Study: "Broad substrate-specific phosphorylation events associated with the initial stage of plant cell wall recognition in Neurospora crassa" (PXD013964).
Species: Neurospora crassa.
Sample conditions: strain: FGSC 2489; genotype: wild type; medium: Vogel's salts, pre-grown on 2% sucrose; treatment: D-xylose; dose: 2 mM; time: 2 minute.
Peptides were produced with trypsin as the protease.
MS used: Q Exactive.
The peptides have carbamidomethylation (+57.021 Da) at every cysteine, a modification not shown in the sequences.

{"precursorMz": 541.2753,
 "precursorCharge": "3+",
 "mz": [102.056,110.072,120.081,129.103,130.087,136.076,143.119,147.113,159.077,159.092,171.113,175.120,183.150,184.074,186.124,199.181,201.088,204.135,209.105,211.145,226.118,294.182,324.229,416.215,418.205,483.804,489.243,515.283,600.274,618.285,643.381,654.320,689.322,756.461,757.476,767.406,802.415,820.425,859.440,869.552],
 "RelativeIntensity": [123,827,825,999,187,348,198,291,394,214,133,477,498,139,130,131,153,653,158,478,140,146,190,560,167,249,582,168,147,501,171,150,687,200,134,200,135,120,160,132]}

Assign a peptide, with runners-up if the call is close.
TKSELGFGLAEANER
Confidence in the match: 99%

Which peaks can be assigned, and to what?
ion	m/z
F immonium	120.08
y6+	689.32
y4+	489.24
y5+	618.29
y1+	175.12
b3++	159.09
y3+	418.21
y8+	859.44
y5-H2O+	600.27
y7+	802.42
E immonium	102.06
b8+	820.43